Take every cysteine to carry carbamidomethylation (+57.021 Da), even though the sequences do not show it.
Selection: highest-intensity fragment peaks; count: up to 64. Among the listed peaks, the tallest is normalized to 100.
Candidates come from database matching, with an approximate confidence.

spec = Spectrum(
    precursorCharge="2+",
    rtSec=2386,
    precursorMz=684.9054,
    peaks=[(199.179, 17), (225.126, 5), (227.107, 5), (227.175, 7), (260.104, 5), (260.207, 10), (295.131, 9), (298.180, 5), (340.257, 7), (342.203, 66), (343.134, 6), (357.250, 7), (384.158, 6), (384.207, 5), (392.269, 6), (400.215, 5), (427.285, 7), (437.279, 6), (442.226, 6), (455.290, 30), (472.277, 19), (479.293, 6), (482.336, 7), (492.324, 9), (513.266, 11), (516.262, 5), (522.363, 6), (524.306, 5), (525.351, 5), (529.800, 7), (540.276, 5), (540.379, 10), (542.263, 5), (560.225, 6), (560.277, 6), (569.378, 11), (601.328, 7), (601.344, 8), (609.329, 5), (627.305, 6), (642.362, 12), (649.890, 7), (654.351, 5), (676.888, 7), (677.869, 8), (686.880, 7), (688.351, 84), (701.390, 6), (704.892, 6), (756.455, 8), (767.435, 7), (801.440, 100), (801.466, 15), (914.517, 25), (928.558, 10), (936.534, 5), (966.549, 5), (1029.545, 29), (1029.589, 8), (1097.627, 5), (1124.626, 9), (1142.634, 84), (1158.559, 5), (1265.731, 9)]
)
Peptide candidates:
  IILDLISES(+27.99)PIK	fairly confident
PTMs: formylation on S9
Formula: C63H109N13O20
Bond coverage: 8 of 11
Species: Mus musculus
Neutral mass: 1367.796 Da
Order not shown by the fragments: P10-K12
What each peak is: 199.179: a2, 227.175: b2, 340.257: b3, 342.203: internal ILD, 357.250: y3, 437.279: b4-H2O, 455.290: b4, 472.277: y4, 601.328: y5, 688.351: y6, 801.440: y7, 914.517: y8, 1029.545: y9, 1124.626: y10-H2O, 1142.634: y10

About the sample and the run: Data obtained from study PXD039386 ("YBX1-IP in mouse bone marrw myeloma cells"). Organism(s): Mus musculus. Sample details: material: bone marrow myeloma cells; treatment: immunoprecipitation with anti-YBX1 antibody; extract: YBX1 immunoprecipitate, in-gel trypsin digest. Protein cleavage by trypsin. Spectra from Q Exactive HF, fragmentation method CID.